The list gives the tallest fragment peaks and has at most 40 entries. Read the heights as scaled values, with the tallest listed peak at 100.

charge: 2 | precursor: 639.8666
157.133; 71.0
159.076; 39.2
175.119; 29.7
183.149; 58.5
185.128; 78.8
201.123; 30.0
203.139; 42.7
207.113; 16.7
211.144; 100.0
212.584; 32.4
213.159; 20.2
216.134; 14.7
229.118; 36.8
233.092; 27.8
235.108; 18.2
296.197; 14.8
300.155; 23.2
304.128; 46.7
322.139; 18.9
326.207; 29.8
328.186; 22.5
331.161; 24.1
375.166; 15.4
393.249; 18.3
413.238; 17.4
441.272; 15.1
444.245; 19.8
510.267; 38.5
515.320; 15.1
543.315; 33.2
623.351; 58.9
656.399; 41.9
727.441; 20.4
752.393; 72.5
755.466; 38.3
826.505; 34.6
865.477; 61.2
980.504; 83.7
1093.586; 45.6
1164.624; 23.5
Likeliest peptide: SKDIVLVAYSAL, probability 98%
Modifications: none
Chemical formula: C59H99N13O18
Matched intensity: 25%
Bonds covered: 8 of 11
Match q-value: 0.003
Stretches of unproven order: S1-K2, Y9-S10, A11-L12
Matched peaks: y2 +AL at 203.14, b2 +SK at 216.13, b3 +D at 331.16, b4 +I at 444.25, b5 +V at 543.32, b6 +L at 656.40, b7 +V at 755.47, b8 +A at 826.51, a5 at 515.32, internal AYS-18 at 304.13, internal AYS at 322.14, internal DIV at 328.19, internal DIVL at 441.27
Another precursor seems to contribute: LALDLEIATYR/2 at m/z 639.36, with y1 at 175.12, b2 at 185.13, b4 at 413.24, y4 at 510.27, y5 at 623.35, y6 at 752.39, y7 at 865.48, y8 at 980.50, y9 at 1093.59, y10 at 1164.62

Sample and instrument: The biological source of the sample is Homo sapiens. Digestion of the proteins employed trypsin. Acquisition details: instrument Q Exactive HF, fragmentation HCD.